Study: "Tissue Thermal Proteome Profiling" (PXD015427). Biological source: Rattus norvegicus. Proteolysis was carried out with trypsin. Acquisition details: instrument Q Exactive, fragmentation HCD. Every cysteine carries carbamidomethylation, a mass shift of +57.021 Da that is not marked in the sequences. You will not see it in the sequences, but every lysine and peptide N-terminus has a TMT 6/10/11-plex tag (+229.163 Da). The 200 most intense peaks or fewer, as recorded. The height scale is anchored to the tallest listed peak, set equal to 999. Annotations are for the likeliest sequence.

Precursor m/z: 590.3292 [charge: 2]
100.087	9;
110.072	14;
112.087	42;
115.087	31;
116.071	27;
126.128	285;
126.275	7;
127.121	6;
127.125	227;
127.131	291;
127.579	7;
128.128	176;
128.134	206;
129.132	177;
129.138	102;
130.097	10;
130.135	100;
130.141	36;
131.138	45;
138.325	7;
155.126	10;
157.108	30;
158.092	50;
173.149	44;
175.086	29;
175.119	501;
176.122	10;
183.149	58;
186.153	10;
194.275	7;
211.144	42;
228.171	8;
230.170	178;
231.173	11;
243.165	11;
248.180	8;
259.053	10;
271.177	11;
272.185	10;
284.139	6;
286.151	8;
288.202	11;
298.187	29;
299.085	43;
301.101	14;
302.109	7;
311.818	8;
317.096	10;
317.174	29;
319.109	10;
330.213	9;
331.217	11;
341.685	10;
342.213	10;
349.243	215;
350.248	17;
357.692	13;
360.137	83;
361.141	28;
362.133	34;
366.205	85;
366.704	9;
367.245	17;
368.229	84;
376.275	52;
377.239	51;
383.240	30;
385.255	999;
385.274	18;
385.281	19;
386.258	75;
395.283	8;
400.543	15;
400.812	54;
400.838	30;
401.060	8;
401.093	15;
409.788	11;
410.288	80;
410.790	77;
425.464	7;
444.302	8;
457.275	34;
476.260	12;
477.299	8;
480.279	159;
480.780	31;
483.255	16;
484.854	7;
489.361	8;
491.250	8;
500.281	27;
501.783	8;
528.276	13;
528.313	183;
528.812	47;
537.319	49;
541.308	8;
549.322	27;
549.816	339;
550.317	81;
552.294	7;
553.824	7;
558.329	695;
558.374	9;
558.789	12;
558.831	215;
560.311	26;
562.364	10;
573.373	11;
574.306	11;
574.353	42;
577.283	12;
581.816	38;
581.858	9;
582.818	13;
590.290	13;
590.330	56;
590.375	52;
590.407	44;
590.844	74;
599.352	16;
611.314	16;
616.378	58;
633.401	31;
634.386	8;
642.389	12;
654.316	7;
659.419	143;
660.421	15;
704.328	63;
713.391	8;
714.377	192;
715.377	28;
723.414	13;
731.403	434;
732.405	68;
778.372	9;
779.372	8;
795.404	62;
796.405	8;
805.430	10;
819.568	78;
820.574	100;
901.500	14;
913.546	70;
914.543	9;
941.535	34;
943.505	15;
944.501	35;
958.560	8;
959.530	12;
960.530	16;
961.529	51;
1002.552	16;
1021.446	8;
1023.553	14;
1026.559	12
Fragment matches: [(175.119, "y(1) +R"), (288.202, "y(2) +I"), (385.255, "y(3) +P"), (500.281, "y(4) +D"), (377.239, "b(1) +F"), (795.404, "b(4) +M[Oxidation]RD"), (157.108, "y(1)-H2O"), (158.092, "y(1)-NH3"), (271.177, "y(2)-NH3"), (367.245, "y(3)-H2O"), (368.229, "y(3)-NH3"), (483.255, "y(4)-NH3"), (616.378, "b(3)-CH4SO"), (731.403, "b(4)-CH4SO"), (778.372, "b(4)-NH3"), (941.535, "b(6)-CH4SO"), (349.243, "a(1)"), (558.329, "precursor-CH4SO++"), (581.816, "precursor-NH3++"), (590.330, "precursor++"), (112.087, "immonium R-NH3"), (230.170, "cleaved tag"), (126.128, "reporter ion"), (127.121, "reporter ion"), (127.125, "reporter ion"), (127.131, "reporter ion"), (128.128, "reporter ion"), (128.134, "reporter ion"), (129.132, "reporter ion"), (129.138, "reporter ion"), (130.135, "reporter ion"), (130.141, "reporter ion"), (131.138, "reporter ion"), (176.122, "y(1) 13C"), (231.173, "cleaved tag 13C"), (350.248, "a(1) 13C"), (386.258, "y(3) 13C"), (558.831, "precursor-CH4SO++ 13C"), (732.405, "b(4)-CH4SO 13C"), (779.372, "b(4)-NH3 13C"), (796.405, "b(4) 13C")]
Peptide call: FM[Oxidation]RDPIR
Estimated probability: 0.98
Error: +0.5 ppm; Cleavages seen: 5 of 6; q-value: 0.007; Precursor neutral mass: 1178.644 Da